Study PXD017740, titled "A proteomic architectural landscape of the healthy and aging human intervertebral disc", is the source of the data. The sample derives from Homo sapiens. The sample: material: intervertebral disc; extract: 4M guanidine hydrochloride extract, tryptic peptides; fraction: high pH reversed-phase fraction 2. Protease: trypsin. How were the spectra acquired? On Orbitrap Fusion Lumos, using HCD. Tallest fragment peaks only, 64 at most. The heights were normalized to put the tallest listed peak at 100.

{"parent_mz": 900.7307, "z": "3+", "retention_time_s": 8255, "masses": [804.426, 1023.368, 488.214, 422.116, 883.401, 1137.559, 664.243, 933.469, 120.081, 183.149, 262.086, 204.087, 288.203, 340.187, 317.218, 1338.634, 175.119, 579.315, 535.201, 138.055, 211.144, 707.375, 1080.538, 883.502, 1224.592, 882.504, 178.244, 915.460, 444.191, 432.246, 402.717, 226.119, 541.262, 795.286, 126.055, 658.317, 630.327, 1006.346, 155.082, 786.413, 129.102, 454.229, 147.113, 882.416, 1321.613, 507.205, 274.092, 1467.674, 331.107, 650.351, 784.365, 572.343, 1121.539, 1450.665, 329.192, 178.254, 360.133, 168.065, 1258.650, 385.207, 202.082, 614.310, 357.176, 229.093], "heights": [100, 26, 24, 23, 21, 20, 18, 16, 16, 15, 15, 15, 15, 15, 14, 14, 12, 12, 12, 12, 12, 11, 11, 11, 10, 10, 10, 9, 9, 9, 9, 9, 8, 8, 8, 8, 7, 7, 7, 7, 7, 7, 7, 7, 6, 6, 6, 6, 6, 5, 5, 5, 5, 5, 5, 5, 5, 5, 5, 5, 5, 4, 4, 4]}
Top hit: M[Oxidation]NC[Carbamidomethyl]IEMGGNPLENSGFEPGAFDGLK - confident
Modifications: oxidation on M1 and carbamidomethylation on C3; Calculated monoisotopic mass: 2699.1666 Da; Precursor error: +1.4 ppm; Bond coverage: 19 of 24; Protein match: Biglycan (BGN, P21810); Residues: 185-209; Organism: Homo sapiens; Precursor neutral mass: 2699.170 Da; Specificity: one end was not made by the enzyme
What each peak is:
120.081 → imm. F
129.102 → y1-H2O
147.113 → y1
155.082 → internal PG
183.149 → internal PL-CO
202.082 → internal NS
211.144 → internal PL
226.119 → internal PGA
229.093 → internal GGN
262.086 → b2
317.218 → y3
340.187 → internal PLE
357.176 → internal LEN
360.133 → internal MGGN
402.717 → y8²⁺
422.116 → b3
432.246 → y4
454.229 → internal NPLE
488.214 → internal PGAFD
507.205 → a4
535.201 → b4
541.262 → internal PLENS
579.315 → y5
650.351 → y6
664.243 → b5
707.375 → y7
786.413 → y8-H2O
795.286 → b6
804.426 → y8
915.460 → y9-H2O
933.469 → y9
1006.346 → b9-NH3
1023.368 → b9
1080.538 → y10
1137.559 → y11
1224.592 → y12
1321.613 → y13-NH3
1338.634 → y13
1467.674 → y14